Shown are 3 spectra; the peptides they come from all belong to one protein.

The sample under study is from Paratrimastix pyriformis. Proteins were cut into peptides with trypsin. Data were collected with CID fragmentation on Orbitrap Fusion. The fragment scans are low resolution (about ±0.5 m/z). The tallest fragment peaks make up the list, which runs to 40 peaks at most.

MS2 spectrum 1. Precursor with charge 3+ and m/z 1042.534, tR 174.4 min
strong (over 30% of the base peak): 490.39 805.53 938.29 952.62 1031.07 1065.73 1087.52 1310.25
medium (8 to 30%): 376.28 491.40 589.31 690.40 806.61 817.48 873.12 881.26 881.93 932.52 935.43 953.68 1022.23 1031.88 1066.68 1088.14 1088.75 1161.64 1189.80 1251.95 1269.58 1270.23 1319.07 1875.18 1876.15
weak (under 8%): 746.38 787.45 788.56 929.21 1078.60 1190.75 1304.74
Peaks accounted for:
* 376.28 = y1 +K(tmt)
* 490.39 = y2 +N
* 589.31 = y3 +V
* 690.40 = y4 +T
* 805.53 = y5 +D
* 952.62 = y6 +F
* 1065.73 = y7 +L
* 1251.95 = y8 +W
* 746.38 = b6
* 817.48 = b7 +A
* 932.52 = b8 +D
* 1189.80 = b11 +GSL
* 1304.74 = b12 +D
* 881.26 = b16^2
* 1875.18 = b17 +L
* 938.29 = b17^2
* 1031.07 = b18^2 +W
* 1087.52 = b19^2 +L
* 1269.58 = b22^2 +FDT
* 1319.07 = b23^2 +V
* 787.45 = y5-18
* 935.43 = y6-17
* 929.21 = b17-18^2
* 1022.23 = b18-18^2
* 1078.60 = b19-18^2
* 806.61 = y5+i
* 953.68 = y6+i
* 1066.68 = y7+i
* 1876.15 = b17+i
Match: (tmt)-GGFGPTADGSLDDLNDLWLFDTVNK(tmt) (0.99)

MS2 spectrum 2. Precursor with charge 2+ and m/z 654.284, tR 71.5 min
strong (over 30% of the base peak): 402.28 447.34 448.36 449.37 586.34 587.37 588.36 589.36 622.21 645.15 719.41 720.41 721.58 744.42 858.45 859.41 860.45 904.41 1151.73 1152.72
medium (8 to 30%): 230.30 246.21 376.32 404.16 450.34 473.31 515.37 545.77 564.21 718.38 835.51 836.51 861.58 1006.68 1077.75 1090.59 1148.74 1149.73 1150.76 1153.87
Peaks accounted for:
* 246.21 = y2 +AR
* 402.28 = y4 +GV
* 515.37 = y5 +L
* 744.42 = y7 +ND
* 904.41 = y8 +C(cam)
* 1090.59 = y9 +W
* 545.77 = y9^2
* 404.16 = b3 +C(cam)GW
* 564.21 = b4 +C(cam)
* 645.15 = precursor-18^2
Match: C(cam)GWC(cam)NDLGVAR (0.99)

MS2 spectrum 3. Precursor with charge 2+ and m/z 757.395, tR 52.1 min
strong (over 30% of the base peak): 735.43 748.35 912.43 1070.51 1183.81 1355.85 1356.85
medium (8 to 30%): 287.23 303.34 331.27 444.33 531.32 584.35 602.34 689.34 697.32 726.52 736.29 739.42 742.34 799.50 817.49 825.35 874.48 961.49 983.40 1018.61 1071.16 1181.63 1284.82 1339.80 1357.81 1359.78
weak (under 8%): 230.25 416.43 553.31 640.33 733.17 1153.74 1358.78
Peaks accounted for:
* 553.31 = y5
* 640.33 = y6 +S
* 697.32 = y7 +G
* 825.35 = y8 +Q
* 912.43 = y9 +S
* 983.40 = y10 +A
* 1070.51 = y11 +S
* 1183.81 = y12 +L
* 331.27 = b1 +(tmt)-T
* 444.33 = b2 +L
* 531.32 = b3 +S
* 602.34 = b4 +A
* 689.34 = b5 +S
* 817.49 = b6 +Q
* 874.48 = b7 +G
* 961.49 = b8 +S
* 1018.61 = b9 +G
* 1181.63 = b10 +Y
* 1339.80 = b12 +GT
* 584.35 = b4-18
* 799.50 = b6-18
* 303.34 = a1
* 416.43 = a2
* 1153.74 = a10
* 748.35 = precursor-18^2
Match: (tmt)-TLSASQGSGYGTR (0.99)

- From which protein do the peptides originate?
  CRE-TAG-53 protein (PAPYR_2922, A0ABQ8UND7).

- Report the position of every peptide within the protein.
  GGFGPTADGSLDDLNDLWLFDTVNK (52-76), CGWCNDLGVAR (570-580), TLSASQGSGYGTR (653-665).

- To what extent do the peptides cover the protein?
  49 out of 665 residues (7%).